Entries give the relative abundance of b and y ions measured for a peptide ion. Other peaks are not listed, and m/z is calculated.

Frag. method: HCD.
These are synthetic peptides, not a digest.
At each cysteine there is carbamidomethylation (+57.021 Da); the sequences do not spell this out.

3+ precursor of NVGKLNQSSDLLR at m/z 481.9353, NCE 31
175.119:21 "y1"|214.119:19 "b2"|271.140:2 "b3"|
288.203:13 "y2"|302.177:1 "y5++"|313.685:2 "b6++"|
401.287:33 "y3"|409.722:1 "y7++"|466.743:1 "y8++"|
512.319:1 "b5"|516.314:28 "y4"|523.285:3 "y9++"|
587.333:7 "y10++"|603.346:57 "y5"|615.844:100 "y11++"|
626.362:3 "b6"|665.378:11 "y12++"|690.378:51 "y6"|
754.421:1 "b7"|818.437:12 "y7"|932.480:28 "y8"|
1045.564:19 "y9"

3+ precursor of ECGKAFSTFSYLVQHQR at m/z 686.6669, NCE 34
175.119:62 "y1"|284.651:5 "y4++"|290.081:7 "b2"|
303.178:23 "y2"|334.185:9 "y5++"|390.727:9 "y6++"|
440.236:43 "y3"|472.259:7 "y7++"|515.775:12 "y8++"|
568.295:78 "y4"|589.309:7 "y9++"|667.363:100 "y5"|
693.302:6 "b6"|780.448:65 "y6"|792.402:10 "y13++"|
881.382:7 "b8"|884.960:11 "y15++"|943.511:34 "y7"|
1030.543:49 "y8"|1115.483:7 "b10"|1177.611:9 "y9"|
1365.691:6 "y11"

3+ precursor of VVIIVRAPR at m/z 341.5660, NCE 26
175.119:1 "y1"|199.144:4 "b2"|250.159:1 "y4++"|
272.172:1 "y2"|299.693:1 "y5++"|312.228:1 "b3"|
343.209:1 "y3"|356.235:8 "y6++"|412.777:100 "y7++"|
462.311:48 "y8++"|499.310:1 "y4"|598.378:1 "y5"|
711.462:1 "y6"

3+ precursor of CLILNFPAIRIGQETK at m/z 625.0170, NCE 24
147.113:7 "y1"|248.160:6 "y2"|274.122:42 "b2"|
387.206:29 "b3"|500.290:5 "b4"|556.825:12 "y10++"|
562.283:1 "y5"|614.333:2 "b5"|630.359:15 "y11++"|
687.380:49 "y12++"|743.922:91 "y13++"|800.464:100 "y14++"|
813.445:5 "b14++"|831.468:4 "y7"|857.007:3 "y15++"|
1112.642:3 "y10"